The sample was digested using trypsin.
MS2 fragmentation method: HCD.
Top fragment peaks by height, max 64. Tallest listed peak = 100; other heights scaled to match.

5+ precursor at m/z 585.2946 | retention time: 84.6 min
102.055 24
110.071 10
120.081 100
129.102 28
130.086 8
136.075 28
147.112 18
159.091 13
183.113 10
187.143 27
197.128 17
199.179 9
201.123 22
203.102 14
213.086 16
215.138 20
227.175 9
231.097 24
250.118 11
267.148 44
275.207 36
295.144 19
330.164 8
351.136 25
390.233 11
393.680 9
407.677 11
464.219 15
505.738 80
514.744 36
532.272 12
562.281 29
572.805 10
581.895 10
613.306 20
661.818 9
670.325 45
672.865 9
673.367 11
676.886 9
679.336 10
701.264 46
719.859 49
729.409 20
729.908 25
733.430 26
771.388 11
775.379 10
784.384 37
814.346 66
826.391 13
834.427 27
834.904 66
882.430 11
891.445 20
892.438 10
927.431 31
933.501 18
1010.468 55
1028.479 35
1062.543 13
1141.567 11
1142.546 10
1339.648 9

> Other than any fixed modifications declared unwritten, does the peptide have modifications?
Reportable modification: yes; carbamidomethylation on C1.

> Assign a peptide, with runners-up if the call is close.
#1 C[Carbamidomethyl]PRGDDILTILTEVNYEVSNKDDKK [99%]

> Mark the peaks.
ion	m/z
immonium E	102.06
y1-H2O	129.10
y1-NH3	130.09
immonium Y	136.08
y1	147.11
internal LT-CO	187.14
internal LT-H2O	197.13
internal IL-CO	199.18
internal TE-CO	203.10
internal TE-H2O	213.09
internal LT	215.14
internal IL	227.18
internal TE	231.10
y2	275.21
internal TEV	330.16
b6++	351.14
y3	390.23
b7++	407.68
b8++	464.22
b9-H2O++	505.74
b9++	514.74
b10-H2O++	562.28
y10++	613.31
y11-NH3++	661.82
y11++	670.33
b6	701.26
y12++	719.86
y13-H2O++	775.38
y13++	784.38
b7	814.35
y14-NH3++	826.39
y7	834.43
y14++	834.90
y15++	891.45
b8	927.43
y8	933.50
b9-H2O	1010.47
b9	1028.48
y9	1062.54
b10	1141.57
y11	1339.65